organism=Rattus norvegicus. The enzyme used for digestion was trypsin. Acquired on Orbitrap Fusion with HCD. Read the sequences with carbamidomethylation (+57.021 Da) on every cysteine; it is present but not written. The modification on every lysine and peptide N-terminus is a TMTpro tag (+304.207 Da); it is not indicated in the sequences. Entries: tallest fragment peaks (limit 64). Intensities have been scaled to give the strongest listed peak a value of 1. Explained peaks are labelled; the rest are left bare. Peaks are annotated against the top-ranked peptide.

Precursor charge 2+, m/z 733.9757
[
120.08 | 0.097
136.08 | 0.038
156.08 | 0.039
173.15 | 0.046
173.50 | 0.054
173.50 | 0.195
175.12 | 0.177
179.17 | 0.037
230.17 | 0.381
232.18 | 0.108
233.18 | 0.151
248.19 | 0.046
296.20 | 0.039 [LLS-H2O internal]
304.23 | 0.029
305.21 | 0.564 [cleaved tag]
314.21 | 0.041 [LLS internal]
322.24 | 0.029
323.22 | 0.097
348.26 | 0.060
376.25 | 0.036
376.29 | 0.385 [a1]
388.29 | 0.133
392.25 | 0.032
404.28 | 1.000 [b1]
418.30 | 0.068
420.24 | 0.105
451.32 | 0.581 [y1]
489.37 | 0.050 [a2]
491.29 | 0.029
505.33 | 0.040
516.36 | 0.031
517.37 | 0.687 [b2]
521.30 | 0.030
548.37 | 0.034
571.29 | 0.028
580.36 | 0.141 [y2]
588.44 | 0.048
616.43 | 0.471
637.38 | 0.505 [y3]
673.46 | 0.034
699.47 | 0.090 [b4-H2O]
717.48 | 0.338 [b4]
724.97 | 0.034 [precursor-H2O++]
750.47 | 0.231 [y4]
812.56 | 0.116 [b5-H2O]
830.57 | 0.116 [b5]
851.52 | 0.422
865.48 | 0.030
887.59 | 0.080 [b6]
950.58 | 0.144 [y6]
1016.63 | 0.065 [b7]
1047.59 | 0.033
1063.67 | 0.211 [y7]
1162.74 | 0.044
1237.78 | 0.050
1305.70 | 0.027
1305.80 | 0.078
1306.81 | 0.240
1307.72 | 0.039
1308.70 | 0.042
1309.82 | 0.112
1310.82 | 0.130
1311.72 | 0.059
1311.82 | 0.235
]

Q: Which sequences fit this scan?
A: VLLSLGEK
Certainty: 0.99
Also possible: n/a

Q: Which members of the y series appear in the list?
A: y1, y2, y3, y4, y6 and y7.

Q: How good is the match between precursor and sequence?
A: By calculation the m/z is 733.9755, which means an error of +0.2 ppm.

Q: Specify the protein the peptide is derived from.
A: Pyrin (Mefv, Q9JJ25), residues 349 to 356.

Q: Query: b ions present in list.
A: b1, b2, b4, b5, b6 and b7.